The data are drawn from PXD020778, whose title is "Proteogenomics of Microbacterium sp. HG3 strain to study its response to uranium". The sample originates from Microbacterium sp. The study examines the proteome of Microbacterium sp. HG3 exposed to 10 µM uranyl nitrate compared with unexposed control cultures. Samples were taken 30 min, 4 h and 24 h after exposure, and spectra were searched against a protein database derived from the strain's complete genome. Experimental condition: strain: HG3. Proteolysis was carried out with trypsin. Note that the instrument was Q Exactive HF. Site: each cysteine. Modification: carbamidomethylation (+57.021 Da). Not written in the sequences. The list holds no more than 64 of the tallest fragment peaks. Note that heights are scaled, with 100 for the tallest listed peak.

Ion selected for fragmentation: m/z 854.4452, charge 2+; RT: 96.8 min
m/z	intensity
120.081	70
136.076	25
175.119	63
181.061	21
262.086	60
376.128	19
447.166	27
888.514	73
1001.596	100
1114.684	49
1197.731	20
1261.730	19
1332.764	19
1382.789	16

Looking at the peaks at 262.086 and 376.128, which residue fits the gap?
The observed gap, 114.042, agrees with the residue mass of asparagine (N), 114.043.

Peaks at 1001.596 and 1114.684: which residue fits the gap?
The difference is 113.088, which corresponds to leucine or isoleucine (L/I), residue mass 113.084.

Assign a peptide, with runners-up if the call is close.
NM(+15.99)NAM(+15.99)ILTSVAEILR
How sure: near certain, 99%

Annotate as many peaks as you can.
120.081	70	unknown
136.076	25	unknown
175.119	63	y1
181.061	21	unknown
262.086	60	b2
376.128	19	b3
447.166	27	b4
888.514	73	y8
1001.596	100	y9
1114.684	49	y10
1197.731	20	unknown
1261.730	19	y11
1332.764	19	y12
1382.789	16	unknown

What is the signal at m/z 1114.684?
Identity of m/z 1114.684: y10 - the last 10 residues (ILTSVAEILR), charge 1+.

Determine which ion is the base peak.
The annotation at m/z 1001.596 is y9, which stands for the last 9 residues (LTSVAEILR), charge 1+.